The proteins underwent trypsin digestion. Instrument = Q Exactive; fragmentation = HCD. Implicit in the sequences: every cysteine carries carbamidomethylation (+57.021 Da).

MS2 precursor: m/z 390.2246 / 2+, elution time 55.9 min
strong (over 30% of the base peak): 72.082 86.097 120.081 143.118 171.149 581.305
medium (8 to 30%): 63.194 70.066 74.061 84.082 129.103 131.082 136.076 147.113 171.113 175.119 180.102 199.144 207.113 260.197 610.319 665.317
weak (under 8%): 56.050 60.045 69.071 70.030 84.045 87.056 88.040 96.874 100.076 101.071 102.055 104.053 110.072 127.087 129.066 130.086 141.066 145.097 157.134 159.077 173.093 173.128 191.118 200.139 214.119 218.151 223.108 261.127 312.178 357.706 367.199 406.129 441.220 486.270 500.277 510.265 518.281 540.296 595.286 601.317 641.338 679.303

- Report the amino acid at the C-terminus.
  The residue is arginine (R).

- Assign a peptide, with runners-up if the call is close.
  VVAYTAR 85%; other 15%

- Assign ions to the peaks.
  72.082,immonium V
74.061,immonium T
136.076,immonium Y
171.149,a2+
175.119,y1+
199.144,b2+
510.265,y4+
581.305,y5+

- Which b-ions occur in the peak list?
  b2.